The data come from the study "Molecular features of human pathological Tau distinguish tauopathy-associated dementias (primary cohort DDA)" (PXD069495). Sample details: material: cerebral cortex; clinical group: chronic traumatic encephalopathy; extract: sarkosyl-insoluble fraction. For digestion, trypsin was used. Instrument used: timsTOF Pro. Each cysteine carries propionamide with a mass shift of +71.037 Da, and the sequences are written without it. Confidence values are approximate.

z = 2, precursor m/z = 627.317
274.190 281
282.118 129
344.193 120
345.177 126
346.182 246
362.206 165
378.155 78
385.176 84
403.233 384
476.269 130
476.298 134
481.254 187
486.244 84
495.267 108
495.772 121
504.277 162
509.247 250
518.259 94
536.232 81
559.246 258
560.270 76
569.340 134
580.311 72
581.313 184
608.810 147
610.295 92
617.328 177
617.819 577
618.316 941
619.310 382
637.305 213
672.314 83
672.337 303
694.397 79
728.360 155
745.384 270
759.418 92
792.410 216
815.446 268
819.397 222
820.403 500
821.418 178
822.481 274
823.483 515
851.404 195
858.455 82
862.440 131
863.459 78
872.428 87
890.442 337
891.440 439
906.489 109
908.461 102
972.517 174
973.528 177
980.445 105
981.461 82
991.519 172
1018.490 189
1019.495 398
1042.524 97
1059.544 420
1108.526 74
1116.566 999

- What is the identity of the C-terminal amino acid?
  Residue: arginine (R).

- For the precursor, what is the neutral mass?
  The calculation (m/z − 1.00728) × 2 returns 1252.619 Da.

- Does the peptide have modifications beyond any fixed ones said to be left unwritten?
  Modifications to report: none.

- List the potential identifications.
  HGSNIQVDEVR 0.99

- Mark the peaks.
  274.190 [y2], 282.118 [b3], 378.155 [b4-H2O], 403.233 [y3], 481.254 [a5], 509.247 [b5], 518.259 [y4], 617.328 [y5], 618.316 [precursor-H2O²⁺], 637.305 [b6], 728.360 [y6-NH3], 745.384 [y6], 851.404 [b8], 972.517 [y8], 973.528 [y8 iso1], 980.445 [b9], 1042.524 [y9-NH3], 1059.544 [y9], 1116.566 [y10]
Apparently also in the isolation window: ASRDEIFAQSK, 2+, precursor 626.32. Ions: 362.206 [y3], 559.246 [b5], 580.311 [y5], 672.337 [b6], 819.397 [b7], 890.442 [b8], 1018.490 [b9]